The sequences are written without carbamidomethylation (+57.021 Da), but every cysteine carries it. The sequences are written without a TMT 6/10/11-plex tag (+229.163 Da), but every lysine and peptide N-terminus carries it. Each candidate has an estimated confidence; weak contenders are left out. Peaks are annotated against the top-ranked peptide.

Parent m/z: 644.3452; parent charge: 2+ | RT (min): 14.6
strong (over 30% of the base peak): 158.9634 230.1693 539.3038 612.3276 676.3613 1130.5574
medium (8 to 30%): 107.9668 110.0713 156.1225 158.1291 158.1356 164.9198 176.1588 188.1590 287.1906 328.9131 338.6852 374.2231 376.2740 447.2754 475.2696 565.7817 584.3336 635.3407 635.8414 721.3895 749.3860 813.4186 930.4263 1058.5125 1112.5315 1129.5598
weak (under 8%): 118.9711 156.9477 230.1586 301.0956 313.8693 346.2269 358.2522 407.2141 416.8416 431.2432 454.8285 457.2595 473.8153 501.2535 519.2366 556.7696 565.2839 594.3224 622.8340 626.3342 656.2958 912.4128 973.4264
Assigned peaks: {"376.2740": "y1", "539.3038": "y2", "676.3613": "y3", "813.4186": "y4", "407.2141": "y4(2+)", "501.2535": "y6(2+)", "287.1906": "b1", "374.2231": "b2", "475.2696": "b3", "612.3276": "b4", "749.3860": "b5", "912.4128": "b6", "457.2595": "b3-H2O", "594.3224": "b4-H2O", "346.2269": "a2", "447.2754": "a3", "584.3336": "a4", "721.3895": "a5", "635.3407": "precursor-H2O(2+)", "110.0713": "H immonium", "230.1693": "whole tag", "635.8414": "precursor-H2O(2+) isotope"}
Rank 1: GSTHHM[Dioxidation]K, highly likely, 90%
Mods: dioxidation on M6; Precursor mass error: -3.8 ppm; Explained intensity: 53%; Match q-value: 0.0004; Measured neutral mass: 1286.676 Da

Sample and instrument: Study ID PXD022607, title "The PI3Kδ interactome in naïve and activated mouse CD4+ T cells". In terms of species, the sample is from Mus musculus. Affinity purification of biotin-tagged PI3K p110δ from primary mouse CD4+ T cells, compared with control purifications from BirA-only mice, identifies the p110δ interactome. Purifications from unstimulated and TCR-stimulated cells were compared, and the interactome of naïve CD4+ T cells was compared with that of IL-2-expanded T cell blasts. Three independent experiments were TMT10plex-labelled and pooled. Peptides were produced with trypsin as the protease. Fragmentation was carried out by HCD, with Q Exactive Plus as the instrument.